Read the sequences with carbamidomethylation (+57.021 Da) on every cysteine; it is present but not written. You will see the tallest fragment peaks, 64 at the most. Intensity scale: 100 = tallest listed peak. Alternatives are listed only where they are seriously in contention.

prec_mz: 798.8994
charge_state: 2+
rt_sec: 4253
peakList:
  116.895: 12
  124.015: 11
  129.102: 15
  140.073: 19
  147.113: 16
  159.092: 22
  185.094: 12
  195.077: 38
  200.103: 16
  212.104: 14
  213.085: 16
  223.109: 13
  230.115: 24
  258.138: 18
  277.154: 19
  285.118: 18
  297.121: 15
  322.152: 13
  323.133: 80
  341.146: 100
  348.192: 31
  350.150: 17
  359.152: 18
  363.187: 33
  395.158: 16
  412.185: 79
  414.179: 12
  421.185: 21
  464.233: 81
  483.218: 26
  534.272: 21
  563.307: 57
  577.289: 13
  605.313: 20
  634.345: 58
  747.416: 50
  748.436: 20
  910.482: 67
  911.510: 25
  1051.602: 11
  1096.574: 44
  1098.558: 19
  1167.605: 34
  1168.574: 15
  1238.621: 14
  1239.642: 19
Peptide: ETQAAWYLAVTSEK
Confidence: very high, 99%
Molecular formula: C72H109N17O24
Backbone bonds with an ion: 10 of 13
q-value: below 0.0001
Precursor neutral mass: 1595.784 Da
Assignments:
341.146,b3-18
464.233,y4
412.185,b4-18
910.482,y8
634.345,y6
563.307,y5
747.416,y7
1096.574,y9
1167.605,y10
363.187,y3
348.192,internal YLA
483.218,b5-18
230.115,internal TQ
159.092,Imm-W
421.185,internal AWY
534.272,internal AWYL
277.154,internal YL
359.152,b3
350.150,internal WY
213.085,b2-18
147.113,y1
200.103,internal QA
129.102,y1-18
212.104,internal TQ-18
1238.621,y11
322.152,internal WY-28

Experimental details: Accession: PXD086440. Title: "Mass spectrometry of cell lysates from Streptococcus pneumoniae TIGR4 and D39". Species listed for the study: Streptococcus pneumoniae TIGR4 and Streptococcus pneumoniae D39. Sample conditions: strain: TIGR4; genotype: wild type; material: cell lysate; extract: size-exclusion fractions 4-5, >10 kDa, SDS-PAGE band. Protein cleavage by trypsin. MS instrument: Q Exactive HF.